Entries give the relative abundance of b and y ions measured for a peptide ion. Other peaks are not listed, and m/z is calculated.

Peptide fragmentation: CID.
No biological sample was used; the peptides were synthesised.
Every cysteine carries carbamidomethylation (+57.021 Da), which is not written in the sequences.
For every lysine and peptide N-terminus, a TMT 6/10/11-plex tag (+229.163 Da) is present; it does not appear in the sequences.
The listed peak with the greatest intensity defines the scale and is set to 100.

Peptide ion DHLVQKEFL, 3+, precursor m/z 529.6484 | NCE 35
BEGIN PEAKS
'241.632' '5' (b2²⁺)
'279.170' '15' (y2)
'298.174' '85' (b3²⁺)
'345.197' '5' (b1)
'347.708' '75' (b4²⁺)
'408.213' '5' (y3)
'411.737' '55' (b5²⁺)
'447.268' '15' (y5²⁺)
'482.256' '100' (b2)
'496.803' '20' (y6²⁺)
'590.366' '90' (b6²⁺)
'595.340' '65' (b3)
'654.887' '75' (b7²⁺)
'694.409' '45' (b4)
'728.422' '5' (b8²⁺)
'765.471' '40' (y4)
'893.529' '65' (y5)
'992.598' '10' (y6)
END PEAKS

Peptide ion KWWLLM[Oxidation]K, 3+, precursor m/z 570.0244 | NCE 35
BEGIN PEAKS
'294.218' '12' (b1²⁺)
'318.701' '3' (y3²⁺)
'375.243' '3' (y4²⁺)
'376.276' '26' (y1)
'387.257' '33' (b2²⁺)
'480.297' '82' (b3²⁺)
'523.311' '43' (y2)
'536.839' '94' (b4²⁺)
'587.428' '11' (b1)
'593.381' '100' (b5²⁺)
'636.395' '38' (y3)
'666.899' '15' (b6²⁺)
'749.479' '27' (y4)
'773.507' '5' (b2)
'935.559' '5' (y5)
'959.587' '5' (b3)
'1072.671' '3' (b4)
'1121.638' '2' (y6)
END PEAKS

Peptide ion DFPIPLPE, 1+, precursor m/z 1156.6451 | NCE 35
BEGIN PEAKS
'345.197' '6' (b1)
'455.250' '5' (y4)
'492.266' '22' (b2)
'568.334' '2' (y5)
'589.318' '26' (b3)
'665.387' '4' (y6)
'702.402' '100' (b4)
'799.455' '9' (b5)
'812.455' '8' (y7)
'912.539' '92' (b6)
'1009.592' '3' (b7)
END PEAKS

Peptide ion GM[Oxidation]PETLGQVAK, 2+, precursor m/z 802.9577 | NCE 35
BEGIN PEAKS
'376.276' '50' (y1)
'434.227' '25' (b2)
'447.313' '50' (y2)
'731.461' '75' (y5)
'761.370' '25' (b5)
'945.593' '50' (y7)
'1171.688' '100' (y9)
'1229.640' '25' (b10)
END PEAKS

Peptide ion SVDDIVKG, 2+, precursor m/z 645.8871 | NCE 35
BEGIN PEAKS
'317.202' '15' (b1)
'416.271' '11' (b2)
'433.297' '39' (y2)
'531.298' '100' (b3)
'532.366' '42' (y3)
'608.371' '51' (b7²⁺)
'759.409' '15' (b5)
'760.477' '70' (y5)
'858.477' '16' (b6)
'875.504' '16' (y6)
'974.572' '8' (y7)
END PEAKS

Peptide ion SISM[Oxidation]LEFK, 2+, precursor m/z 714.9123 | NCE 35
BEGIN PEAKS
'317.202' '27' (b1)
'376.276' '38' (y1)
'430.286' '35' (b2)
'456.757' '2' (y5²⁺)
'517.318' '30' (b3)
'523.344' '100' (y2)
'652.387' '34' (y3)
'664.354' '32' (b4)
'765.471' '29' (y4)
'777.438' '17' (b5)
'906.480' '53' (b6)
'912.506' '16' (y5)
'999.538' '31' (y6)
'1053.549' '23' (b7)
'1112.622' '16' (y7)
END PEAKS

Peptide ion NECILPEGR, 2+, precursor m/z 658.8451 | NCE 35
BEGIN PEAKS
'229.622' '2' (y4²⁺)
'232.140' '43' (y2)
'344.213' '13' (b1)
'422.721' '5' (y7²⁺)
'458.236' '28' (y4)
'473.256' '24' (b2)
'571.320' '16' (y5)
'633.286' '20' (b3)
'684.404' '7' (y6)
'746.370' '44' (b4)
'844.435' '29' (y7)
'859.455' '100' (b5)
'956.507' '3' (b6)
'973.477' '13' (y8)
'1085.550' '54' (b7)
'1142.571' '11' (b8)
END PEAKS

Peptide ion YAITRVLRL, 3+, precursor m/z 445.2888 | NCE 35
BEGIN PEAKS
'393.234' '20' (b1)
'401.287' '100' (y3)
'417.755' '40' (b5²⁺)
'464.271' '40' (b2)
'500.355' '40' (y4)
'523.832' '40' (b7²⁺)
'577.355' '40' (b3)
END PEAKS